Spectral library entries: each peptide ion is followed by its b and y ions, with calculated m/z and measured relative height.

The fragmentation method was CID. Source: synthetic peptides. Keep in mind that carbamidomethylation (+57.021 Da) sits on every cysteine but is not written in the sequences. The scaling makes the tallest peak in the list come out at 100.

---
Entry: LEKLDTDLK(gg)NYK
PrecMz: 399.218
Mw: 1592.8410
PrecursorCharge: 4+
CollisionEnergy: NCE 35
mz: [147.113, 243.134, 300.174, 310.176, 332.510, 333.682, 371.229, 390.224, 390.884, 408.211, 408.547, 424.219, 428.898, 447.738, 451.245, 464.753, 483.252, 484.313, 494.260, 498.261, 555.775, 599.340, 666.357, 815.415]
rel: [2, 5, 3, 5, 1, 11, 20, 17, 18, 12, 6, 11, 2, 3, 11, 5, 3, 1, 100, 4, 2, 2, 2, 3]
label: ["y1", "b2", "b5^2", "y2", "y7^3", "y4^2", "b3", "y5^2", "b9^3", "b7^2", "y9^3", "y3", "b10^3", "y6^2", "y10^3", "b8^2", "b11^3", "b4", "y11^3", "y7^2", "y8^2", "b5", "y4", "b7"]

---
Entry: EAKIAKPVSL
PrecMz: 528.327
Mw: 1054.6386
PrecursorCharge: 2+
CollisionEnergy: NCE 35
mz: [201.087, 219.134, 272.179, 318.202, 329.182, 364.239, 415.255, 419.263, 428.287, 442.266, 462.779, 463.805, 513.303, 543.350, 614.387, 641.398, 727.471, 738.451, 837.519, 924.551, 926.603]
rel: [4, 22, 6, 3, 11, 1, 76, 12, 71, 31, 100, 64, 38, 36, 75, 19, 43, 4, 18, 15, 3]
label: ["b2", "y2", "y5^2", "y3", "b3", "y7^2", "y4", "b8^2", "y8^2", "b4", "b9^2", "y9^2", "b5", "y5", "y6", "b6", "y7", "b7", "b8", "b9", "y9"]

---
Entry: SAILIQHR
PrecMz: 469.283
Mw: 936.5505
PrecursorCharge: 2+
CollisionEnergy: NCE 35
mz: [159.076, 175.119, 272.160, 277.164, 312.178, 333.706, 385.245, 390.248, 425.767, 440.236, 498.329, 553.320, 626.387, 666.405, 763.446, 779.489]
rel: [5, 7, 46, 3, 23, 31, 31, 93, 6, 61, 11, 100, 3, 78, 9, 13]
label: ["b2", "y1", "b3", "y4^2", "y2", "y5^2", "b4", "y6^2", "y7^2", "y3", "b5", "y4", "b6", "y5", "b7", "y6"]

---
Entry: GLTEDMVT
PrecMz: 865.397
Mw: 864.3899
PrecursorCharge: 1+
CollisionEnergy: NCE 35
mz: [401.203, 516.230, 647.271, 695.292, 746.339]
rel: [2, 7, 20, 2, 100]
label: ["b4", "b5", "b6", "y6", "b7"]

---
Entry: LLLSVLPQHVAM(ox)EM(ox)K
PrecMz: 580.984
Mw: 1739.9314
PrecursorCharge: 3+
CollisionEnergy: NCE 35
mz: [227.175, 340.259, 427.292, 526.360, 551.755, 608.297, 639.444, 657.831, 701.347, 757.889, 814.431]
rel: [8, 2, 1, 2, 8, 9, 2, 11, 28, 100, 3]
label: ["b2", "b3", "b4", "b5", "y9^2", "y10^2", "b6", "y11^2", "y12^2", "y13^2", "y14^2"]

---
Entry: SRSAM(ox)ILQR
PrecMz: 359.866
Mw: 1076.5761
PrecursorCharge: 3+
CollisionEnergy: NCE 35
mz: [175.119, 208.634, 244.140, 265.176, 275.126, 303.178, 331.668, 338.694, 374.213, 388.210, 402.210, 416.262, 417.729, 452.239, 495.779, 529.346, 549.245, 662.329]
rel: [7, 14, 2, 17, 56, 94, 50, 100, 41, 67, 15, 79, 15, 6, 1, 50, 33, 28]
label: ["y1", "y3^2", "b2", "y4^2", "b5^2", "y2", "b6^2", "y5^2", "y6^2", "b7^2", "b4", "y3", "y7^2", "b8^2", "y8^2", "y4", "b5", "b6"]